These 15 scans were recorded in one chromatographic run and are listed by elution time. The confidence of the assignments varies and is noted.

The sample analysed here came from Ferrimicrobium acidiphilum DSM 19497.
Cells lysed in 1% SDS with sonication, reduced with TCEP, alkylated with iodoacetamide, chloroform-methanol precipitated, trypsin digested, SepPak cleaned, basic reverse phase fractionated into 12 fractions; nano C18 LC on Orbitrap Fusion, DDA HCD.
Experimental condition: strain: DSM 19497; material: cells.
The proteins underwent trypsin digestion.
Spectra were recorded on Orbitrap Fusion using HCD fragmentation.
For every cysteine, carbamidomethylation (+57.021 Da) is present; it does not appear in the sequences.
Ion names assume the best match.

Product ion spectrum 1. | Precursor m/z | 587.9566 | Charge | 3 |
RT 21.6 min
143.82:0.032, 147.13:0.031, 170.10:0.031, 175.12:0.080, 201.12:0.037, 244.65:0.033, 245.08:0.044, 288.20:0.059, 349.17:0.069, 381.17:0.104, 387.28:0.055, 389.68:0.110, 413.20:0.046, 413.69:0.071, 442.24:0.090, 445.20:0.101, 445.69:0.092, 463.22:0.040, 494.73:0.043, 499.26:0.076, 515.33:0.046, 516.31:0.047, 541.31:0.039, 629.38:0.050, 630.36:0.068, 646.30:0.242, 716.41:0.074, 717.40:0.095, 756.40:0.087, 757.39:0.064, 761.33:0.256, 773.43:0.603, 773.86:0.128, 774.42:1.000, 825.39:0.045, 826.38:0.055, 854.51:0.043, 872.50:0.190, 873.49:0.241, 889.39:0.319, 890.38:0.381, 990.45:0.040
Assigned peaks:
y1: 175.12
y2: 288.20
y3: 387.28
y4: 515.33
y5: 630.36
y6: 717.40
y7: 774.42
y8: 873.49
b4: 442.24
b5: 499.26
b6: 646.30
b7: 761.33
b7++: 381.17
b8: 889.39
b8++: 445.20
b9++: 494.73
y7-H2O: 756.40
y7-NH3: 757.39
b8-CH4SO: 825.39
Suggested sequence: GRVEGM[Oxidation]DQVGSN[Deamidated]QVIR, probability 0.55; else GRVEGM[Oxidation]DQVGSNQ[Deamidated]VIR, probability 0.40
The peaks do not settle the modification site.

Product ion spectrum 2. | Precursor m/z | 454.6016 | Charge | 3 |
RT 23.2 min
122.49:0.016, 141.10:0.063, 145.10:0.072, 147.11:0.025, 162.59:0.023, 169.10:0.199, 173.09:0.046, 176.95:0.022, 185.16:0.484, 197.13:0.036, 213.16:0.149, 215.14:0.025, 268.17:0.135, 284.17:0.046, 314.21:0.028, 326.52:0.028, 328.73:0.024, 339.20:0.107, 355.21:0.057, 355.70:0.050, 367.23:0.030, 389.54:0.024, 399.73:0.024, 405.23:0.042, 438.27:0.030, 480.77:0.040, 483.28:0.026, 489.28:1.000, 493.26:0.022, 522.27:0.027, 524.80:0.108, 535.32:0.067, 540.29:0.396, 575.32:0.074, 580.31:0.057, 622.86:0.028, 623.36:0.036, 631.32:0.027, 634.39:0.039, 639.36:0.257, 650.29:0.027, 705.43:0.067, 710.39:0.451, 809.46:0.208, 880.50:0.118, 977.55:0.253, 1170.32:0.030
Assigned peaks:
y1: 147.11
y2: 284.17
y3: 355.21
y5: 540.29
y6: 639.36
y7: 710.39
y7++: 355.70
y8: 809.46
y8++: 405.23
y9: 880.50
y10: 977.55
y10++: 489.28
y11++: 524.80
y12++: 575.32
b2: 213.16
b3: 314.21
y13-H2O++: 622.86
y13-NH3++: 623.36
b4-H2O: 367.23
b6-H2O: 535.32
b7-H2O: 634.39
b8-H2O: 705.43
a2: 185.16
int AP-CO: 141.10
int TA-CO: 145.10
int AP: 169.10
int TA: 173.09
int LT-H2O: 197.13
int LT: 215.14
int PAV: 268.17
int APAV: 339.20
int PAVAV: 438.27
Suggested sequence: VLTAPAVAVGQAHK, probability 0.99
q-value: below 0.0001

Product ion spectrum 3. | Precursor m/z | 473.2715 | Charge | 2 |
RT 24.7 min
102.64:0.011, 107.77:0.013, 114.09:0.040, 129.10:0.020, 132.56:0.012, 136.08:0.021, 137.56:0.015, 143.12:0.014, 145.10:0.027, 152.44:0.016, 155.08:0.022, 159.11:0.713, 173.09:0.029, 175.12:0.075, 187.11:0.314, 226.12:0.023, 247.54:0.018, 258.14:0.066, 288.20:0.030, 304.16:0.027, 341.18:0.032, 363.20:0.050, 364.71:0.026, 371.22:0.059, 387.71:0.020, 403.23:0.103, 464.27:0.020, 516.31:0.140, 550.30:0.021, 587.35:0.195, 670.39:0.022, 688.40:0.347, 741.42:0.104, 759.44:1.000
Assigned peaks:
y1: 175.12
y2: 304.16
y3: 403.23
y4: 516.31
y5: 587.35
y6: 688.40
y7: 759.44
b2: 187.11
b3: 258.14
y6-H2O: 670.39
y7-H2O: 741.42
y7-H2O++: 371.22
b4-H2O: 341.18
a2: 159.11
prec-H2O++: 464.27
int AT-CO: 145.10
int AT-H2O: 155.08
int AT: 173.09
Suggested sequence: SVATALVER, probability 0.99
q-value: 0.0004

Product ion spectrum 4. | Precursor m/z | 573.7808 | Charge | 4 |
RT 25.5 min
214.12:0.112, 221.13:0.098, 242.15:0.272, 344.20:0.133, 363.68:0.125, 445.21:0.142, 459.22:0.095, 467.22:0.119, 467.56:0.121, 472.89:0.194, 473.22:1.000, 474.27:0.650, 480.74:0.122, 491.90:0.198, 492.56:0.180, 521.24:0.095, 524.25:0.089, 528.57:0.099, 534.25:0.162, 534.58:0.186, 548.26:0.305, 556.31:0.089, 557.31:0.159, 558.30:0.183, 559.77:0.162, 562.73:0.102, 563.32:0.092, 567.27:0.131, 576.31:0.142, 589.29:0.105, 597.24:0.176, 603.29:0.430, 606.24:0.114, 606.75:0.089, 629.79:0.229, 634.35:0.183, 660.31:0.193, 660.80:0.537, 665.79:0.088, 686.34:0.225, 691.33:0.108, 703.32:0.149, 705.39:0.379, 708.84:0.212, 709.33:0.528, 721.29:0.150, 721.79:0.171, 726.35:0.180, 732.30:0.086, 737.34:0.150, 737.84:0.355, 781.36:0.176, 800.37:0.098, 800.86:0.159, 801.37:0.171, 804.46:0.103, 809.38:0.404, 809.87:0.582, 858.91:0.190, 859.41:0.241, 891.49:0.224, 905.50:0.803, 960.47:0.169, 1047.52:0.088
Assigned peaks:
y4: 474.27
y5: 589.29
y6: 726.35
y6++: 363.68
y8: 960.47
y8++: 480.74
y9: 1047.52
y9++: 524.25
y10++: 559.77
y11++: 603.29
y12++: 660.80
y13++: 709.33
y13+++: 473.22
y14++: 737.84
y15++: 781.36
y15+++: 521.24
y16++: 809.87
y17++: 859.41
b2: 214.12
y16-H2O++: 800.86
y16-NH3++: 801.37
b4-NH3: 445.21
b5-H2O: 557.31
b5-NH3: 558.30
Suggested sequence: VNFTIVGSGPN[Deamidated]SASPHHDPTTR, probability 0.85; else VN[Deamidated]FTIVGSGPNSASPHHDPTTR, probability 0.10
The peaks do not settle the modification site.
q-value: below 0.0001

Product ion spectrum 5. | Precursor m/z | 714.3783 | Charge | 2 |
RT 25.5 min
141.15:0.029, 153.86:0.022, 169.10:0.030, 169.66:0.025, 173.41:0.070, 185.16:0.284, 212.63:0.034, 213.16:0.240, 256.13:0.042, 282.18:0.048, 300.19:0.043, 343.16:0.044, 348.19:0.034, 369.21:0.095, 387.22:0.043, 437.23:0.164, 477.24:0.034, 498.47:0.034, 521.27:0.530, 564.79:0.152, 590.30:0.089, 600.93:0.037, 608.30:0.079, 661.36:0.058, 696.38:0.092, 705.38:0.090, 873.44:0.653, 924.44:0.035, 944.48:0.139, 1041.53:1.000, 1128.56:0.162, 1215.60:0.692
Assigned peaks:
y5: 477.24
y7: 661.36
y9: 873.44
y9++: 437.23
y10: 944.48
y11: 1041.53
y11++: 521.27
y12: 1128.56
y12++: 564.79
y13: 1215.60
y13++: 608.30
b2: 213.16
b3: 300.19
b4: 387.22
b3-H2O: 282.18
b4-H2O: 369.21
a2: 185.16
int PA: 169.10
int SSPA: 343.16
Suggested sequence: LVSSPAPDALASGSR, probability 0.99
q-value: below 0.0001

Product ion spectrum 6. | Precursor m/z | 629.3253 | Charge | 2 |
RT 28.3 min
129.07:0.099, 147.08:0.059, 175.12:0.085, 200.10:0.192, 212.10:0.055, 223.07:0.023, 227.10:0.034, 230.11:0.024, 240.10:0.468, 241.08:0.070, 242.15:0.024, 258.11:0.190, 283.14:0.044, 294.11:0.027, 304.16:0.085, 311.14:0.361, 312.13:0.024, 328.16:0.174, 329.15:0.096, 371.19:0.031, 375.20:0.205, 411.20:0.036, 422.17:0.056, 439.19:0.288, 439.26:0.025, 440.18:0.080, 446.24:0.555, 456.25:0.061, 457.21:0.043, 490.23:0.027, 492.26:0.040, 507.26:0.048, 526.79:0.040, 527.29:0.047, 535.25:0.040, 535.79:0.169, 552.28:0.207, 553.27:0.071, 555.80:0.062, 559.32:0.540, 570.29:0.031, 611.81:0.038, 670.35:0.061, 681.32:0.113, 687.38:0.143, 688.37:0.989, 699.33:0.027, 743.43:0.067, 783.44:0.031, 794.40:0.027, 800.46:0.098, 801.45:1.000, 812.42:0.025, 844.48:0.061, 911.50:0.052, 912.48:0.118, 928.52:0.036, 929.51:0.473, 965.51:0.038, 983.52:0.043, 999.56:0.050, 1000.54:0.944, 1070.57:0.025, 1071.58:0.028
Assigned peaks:
y1: 175.12
y2: 304.16
y3: 375.20
y4: 446.24
y5: 559.32
y6: 688.37
y7: 801.45
y8: 929.51
y9: 1000.54
b2: 258.11
b3: 329.15
b4: 457.21
b5: 570.29
b6: 699.33
b7: 812.42
y6-H2O: 670.35
y7-H2O: 783.44
y8-H2O: 911.50
y8-NH3: 912.48
y8-H2O++: 456.25
y9-NH3: 983.52
y9-NH3++: 492.26
y10-H2O++: 555.80
b2-H2O: 240.10
b2-NH3: 241.08
b3-H2O: 311.14
b4-H2O: 439.19
b5-H2O: 552.28
b6-H2O: 681.32
b7-H2O: 794.40
a2: 230.11
int QA: 200.10
int QL: 242.15
int QAQ: 328.16
int QLQ[Deamidated]: 371.19
Suggested sequence: EQAQLQ[Deamidated]IAAER, probability 0.99
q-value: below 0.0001

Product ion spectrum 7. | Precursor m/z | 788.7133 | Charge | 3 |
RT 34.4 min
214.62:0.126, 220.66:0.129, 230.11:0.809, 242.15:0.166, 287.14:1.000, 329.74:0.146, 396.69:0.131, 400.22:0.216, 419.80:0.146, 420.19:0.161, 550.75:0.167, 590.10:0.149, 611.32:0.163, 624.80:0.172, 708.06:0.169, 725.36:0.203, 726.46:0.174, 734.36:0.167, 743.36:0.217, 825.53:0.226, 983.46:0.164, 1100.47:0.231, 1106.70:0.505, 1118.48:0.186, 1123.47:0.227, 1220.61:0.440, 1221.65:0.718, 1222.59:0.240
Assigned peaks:
y2: 230.11
y4: 400.22
b3: 287.14
b9: 743.36
b9-H2O: 725.36
b13-H2O: 1100.47
int QYQ: 420.19
Suggested sequence: ASQATGGAVGCGTISQYQQVLGPN, probability 0.60

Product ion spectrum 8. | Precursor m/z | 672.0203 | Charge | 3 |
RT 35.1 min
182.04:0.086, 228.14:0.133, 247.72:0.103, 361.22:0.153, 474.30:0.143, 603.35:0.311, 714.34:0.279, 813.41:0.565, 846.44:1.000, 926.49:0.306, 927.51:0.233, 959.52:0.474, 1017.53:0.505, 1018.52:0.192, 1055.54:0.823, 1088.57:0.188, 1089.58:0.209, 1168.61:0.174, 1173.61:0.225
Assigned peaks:
y3: 361.22
y4: 474.30
y5: 603.35
y7: 846.44
y8: 959.52
y9: 1088.57
b6: 714.34
b7: 813.41
b8: 926.49
b9: 1055.54
b10: 1168.61
int LN: 228.14
y9 M+1: 1089.58
Suggested sequence: VDRVEDVLELNQ[Deamidated]EISVR, probability 0.70; else VDRVEDVLELN[Deamidated]QEISVR, probability 0.30
The peaks do not settle the modification site.

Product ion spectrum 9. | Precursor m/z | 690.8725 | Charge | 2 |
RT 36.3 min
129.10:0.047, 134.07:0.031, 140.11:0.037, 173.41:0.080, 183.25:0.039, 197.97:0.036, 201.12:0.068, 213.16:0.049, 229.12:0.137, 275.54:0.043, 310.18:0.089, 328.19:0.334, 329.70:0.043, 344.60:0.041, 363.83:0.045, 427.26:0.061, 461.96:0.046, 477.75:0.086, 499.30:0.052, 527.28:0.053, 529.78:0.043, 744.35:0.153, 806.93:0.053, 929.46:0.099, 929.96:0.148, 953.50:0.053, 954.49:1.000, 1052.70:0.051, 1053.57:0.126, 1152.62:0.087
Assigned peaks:
y6: 744.35
y8: 954.49
y8++: 477.75
y9: 1053.57
y9++: 527.28
y10: 1152.62
b2: 229.12
b3: 328.19
b4: 427.26
b3-H2O: 310.18
a2: 201.12
Suggested sequence: Q[Deamidated]VVVPLPDLDER, probability 0.85
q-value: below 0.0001

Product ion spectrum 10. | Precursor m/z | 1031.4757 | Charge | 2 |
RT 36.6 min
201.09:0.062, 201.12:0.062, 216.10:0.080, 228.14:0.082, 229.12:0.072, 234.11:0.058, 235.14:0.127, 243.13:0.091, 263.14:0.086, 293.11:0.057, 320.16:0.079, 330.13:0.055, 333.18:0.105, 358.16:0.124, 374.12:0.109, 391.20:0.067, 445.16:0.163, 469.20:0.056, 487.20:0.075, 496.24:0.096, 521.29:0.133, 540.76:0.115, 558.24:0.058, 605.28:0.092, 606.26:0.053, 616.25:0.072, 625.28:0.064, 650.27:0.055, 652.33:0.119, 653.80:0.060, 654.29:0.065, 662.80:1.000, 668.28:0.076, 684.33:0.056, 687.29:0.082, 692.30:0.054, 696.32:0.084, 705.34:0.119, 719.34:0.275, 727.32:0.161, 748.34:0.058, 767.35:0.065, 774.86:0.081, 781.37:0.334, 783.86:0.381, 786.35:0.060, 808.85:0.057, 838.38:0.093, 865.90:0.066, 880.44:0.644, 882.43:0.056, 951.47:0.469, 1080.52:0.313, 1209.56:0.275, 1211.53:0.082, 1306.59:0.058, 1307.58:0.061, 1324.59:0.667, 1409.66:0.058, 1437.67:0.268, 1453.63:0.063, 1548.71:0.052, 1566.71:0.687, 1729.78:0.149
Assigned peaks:
y3: 234.11
y4: 333.18
y5: 496.24
y6: 625.28
b5: 521.29
b6: 652.33
b7: 781.37
b8: 880.44
b9: 951.47
b10: 1080.52
b10++: 540.76
b11: 1209.56
b11++: 605.28
b12: 1324.59
b12++: 662.80
b13: 1437.67
b13++: 719.34
b14: 1566.71
b14++: 783.86
b15: 1729.78
y3-H2O: 216.10
b12-H2O: 1306.59
b14-H2O: 1548.71
b14-H2O++: 774.86
int AE: 201.09
int EV-CO: 201.12
int VGA: 228.14
int EV: 229.12
int YV-CO: 235.14
int LE: 243.13
int YV: 263.14
int EY: 293.11
int YVG: 320.16
int AEE: 330.13
int EDL: 358.16
int EED: 374.12
int YVGA: 391.20
int AEED: 445.16
int EEDL: 487.20
b12-H2O M+1: 1307.58
Suggested sequence: IAAHQMEVAEEDLEYVGAS, probability 0.99
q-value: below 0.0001

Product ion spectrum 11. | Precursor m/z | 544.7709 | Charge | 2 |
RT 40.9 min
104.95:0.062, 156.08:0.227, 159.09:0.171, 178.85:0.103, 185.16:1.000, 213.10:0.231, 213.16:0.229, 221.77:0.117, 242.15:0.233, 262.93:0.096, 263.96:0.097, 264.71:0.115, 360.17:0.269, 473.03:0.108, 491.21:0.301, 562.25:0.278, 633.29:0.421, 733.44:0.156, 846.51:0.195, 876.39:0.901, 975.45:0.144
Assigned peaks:
y1: 156.08
y2: 213.10
y3: 360.17
y4: 491.21
y5: 562.25
y6: 633.29
y8: 876.39
y9: 975.45
b2: 213.16
a2: 185.16
imm(W): 159.09
Suggested sequence: IVGWAAMFGH, probability 0.99
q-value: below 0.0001

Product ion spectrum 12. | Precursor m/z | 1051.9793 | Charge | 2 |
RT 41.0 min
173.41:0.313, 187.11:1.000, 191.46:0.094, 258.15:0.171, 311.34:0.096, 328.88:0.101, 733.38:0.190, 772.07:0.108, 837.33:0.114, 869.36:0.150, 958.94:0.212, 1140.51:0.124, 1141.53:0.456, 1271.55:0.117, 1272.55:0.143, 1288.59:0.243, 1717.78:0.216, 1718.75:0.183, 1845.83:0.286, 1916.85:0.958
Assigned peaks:
y2: 187.11
y3: 258.15
y8: 869.36
b6: 733.38
b14: 1717.78
b15: 1845.83
b16: 1916.85
b16++: 958.94
Suggested sequence: LFTLEEVECIAHCDQAPA, probability 0.90
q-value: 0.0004

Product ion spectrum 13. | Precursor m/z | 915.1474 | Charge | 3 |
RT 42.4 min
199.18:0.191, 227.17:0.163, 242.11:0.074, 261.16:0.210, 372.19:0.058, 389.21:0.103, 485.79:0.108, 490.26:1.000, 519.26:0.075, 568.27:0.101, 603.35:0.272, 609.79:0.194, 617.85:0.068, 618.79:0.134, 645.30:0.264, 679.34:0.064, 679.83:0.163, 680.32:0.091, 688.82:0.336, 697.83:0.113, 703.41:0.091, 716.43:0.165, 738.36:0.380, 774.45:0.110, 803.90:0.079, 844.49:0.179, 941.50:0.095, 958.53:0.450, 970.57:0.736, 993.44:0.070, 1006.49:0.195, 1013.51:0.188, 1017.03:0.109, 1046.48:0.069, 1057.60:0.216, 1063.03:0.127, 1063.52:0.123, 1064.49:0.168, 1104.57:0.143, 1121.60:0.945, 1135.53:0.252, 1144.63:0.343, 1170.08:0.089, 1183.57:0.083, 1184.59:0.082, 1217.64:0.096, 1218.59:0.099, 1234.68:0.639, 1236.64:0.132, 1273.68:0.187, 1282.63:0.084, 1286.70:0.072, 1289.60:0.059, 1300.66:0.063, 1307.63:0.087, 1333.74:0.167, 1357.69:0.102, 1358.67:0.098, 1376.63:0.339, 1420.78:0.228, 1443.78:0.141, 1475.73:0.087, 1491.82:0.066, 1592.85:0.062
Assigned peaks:
y7: 703.41
y8: 774.45
y10: 970.57
y10++: 485.79
y11: 1057.60
y12: 1144.63
y13: 1273.68
y15: 1443.78
b9: 1013.51
b12: 1300.66
b13: 1357.69
b13++: 679.34
b11-H2O: 1183.57
Suggested sequence: SHIVDFTNVSTVGLESSPVASSLAGLR, probability 0.90
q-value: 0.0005

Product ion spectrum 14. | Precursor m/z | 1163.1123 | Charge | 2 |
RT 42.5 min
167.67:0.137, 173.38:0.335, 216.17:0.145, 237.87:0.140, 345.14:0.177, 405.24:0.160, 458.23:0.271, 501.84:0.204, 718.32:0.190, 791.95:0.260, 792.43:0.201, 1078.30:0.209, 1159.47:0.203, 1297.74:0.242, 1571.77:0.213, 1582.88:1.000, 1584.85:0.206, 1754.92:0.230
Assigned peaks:
y13: 1297.74
y16: 1582.88
y18: 1754.92
b5: 458.23
Suggested sequence: ISGEALGDPSTGPLDAAVLTQ[Deamidated]LAK, probability 0.50

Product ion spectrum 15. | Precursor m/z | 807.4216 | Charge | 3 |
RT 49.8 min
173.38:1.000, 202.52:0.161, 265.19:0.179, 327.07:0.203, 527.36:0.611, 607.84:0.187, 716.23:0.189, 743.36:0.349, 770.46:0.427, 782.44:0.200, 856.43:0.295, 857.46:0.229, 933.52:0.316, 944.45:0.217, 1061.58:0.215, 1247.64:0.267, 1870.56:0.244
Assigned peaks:
y5: 527.36
y7: 770.46
y9: 1061.58
b7: 743.36
Suggested sequence: VLQSADEIVAFGEQYGWPVAIK, probability 0.90
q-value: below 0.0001